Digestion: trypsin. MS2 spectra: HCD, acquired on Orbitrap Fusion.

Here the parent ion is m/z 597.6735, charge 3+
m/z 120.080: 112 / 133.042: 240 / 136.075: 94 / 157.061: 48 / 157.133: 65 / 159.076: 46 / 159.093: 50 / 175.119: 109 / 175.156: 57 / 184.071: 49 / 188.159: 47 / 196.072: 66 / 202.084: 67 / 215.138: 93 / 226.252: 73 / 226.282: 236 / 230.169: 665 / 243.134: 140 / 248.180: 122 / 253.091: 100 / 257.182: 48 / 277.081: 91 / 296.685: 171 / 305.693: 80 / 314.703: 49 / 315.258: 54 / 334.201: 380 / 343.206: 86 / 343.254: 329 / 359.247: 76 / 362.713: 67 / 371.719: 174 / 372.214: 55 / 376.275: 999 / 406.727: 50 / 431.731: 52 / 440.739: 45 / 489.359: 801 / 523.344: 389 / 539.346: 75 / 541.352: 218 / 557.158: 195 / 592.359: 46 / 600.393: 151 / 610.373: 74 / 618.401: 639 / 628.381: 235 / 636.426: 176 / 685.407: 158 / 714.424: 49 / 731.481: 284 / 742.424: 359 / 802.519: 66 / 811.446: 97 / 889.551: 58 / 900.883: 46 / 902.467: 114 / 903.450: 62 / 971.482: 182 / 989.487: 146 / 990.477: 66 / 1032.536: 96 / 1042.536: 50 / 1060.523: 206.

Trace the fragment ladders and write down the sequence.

Precursor at m/z 597.6735 and 3+, hence neutral mass 1789.999 Da.

y series from the C-terminal end, starting value H2O + H+ (19.018):
y1 376.275: +357.257 = K(+229.16)
y2 489.359: +113.084 = L/I
y3 618.401: +129.042 = E
y4 731.481: +113.080 = L/I
y5 802.519: +71.038 = A
y6 889.551: +87.032 = S
Last y ion to whole peptide (MH+): 901.45 = an unassigned stretch

Take a proton (1.007) as the start and read the b series from the N-terminus:
b1 343.254: +342.247 = L/I with the terminal +229.16
b3 541.352: +198.098 = a gap, perhaps P + T
b4 628.381: +87.029 = S
b5 685.407: +57.026 = G
b6 742.424: +57.017 = G
b7 902.467: +160.043 = C(+57.02)
b8 989.487: +87.020 = S
b9 1060.523: +71.036 = A

Partial sequence: (tmt)-L[198.098]SGGC(cam)SALELK(tmt). Each L may be isoleucine.

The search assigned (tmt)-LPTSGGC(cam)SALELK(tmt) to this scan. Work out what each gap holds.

PT accounts for the 198.098 gap (calc. 198.100).
Total: 1790.001 Da calculated, 1789.999 Da from the precursor.

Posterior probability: 0.99
Fragment matches:
  133.042 immonium C(cam)
  159.076 SA internal
  215.138 LE-CO internal
  230.169 whole tag
  243.134 LE internal
  315.258 a1
  343.254 b1
  359.247 y1-NH3
  376.275 y1
  489.359 y2
  523.344 b3-H2O
  541.352 b3
  600.393 y3-H2O
  610.373 b4-H2O
  618.401 y3
  628.381 b4
  685.407 b5
  731.481 y4
  742.424 b6
  802.519 y5
  889.551 y6
  902.467 b7
  971.482 b8-H2O
  989.487 b8
  1032.536 a9
  1060.523 b9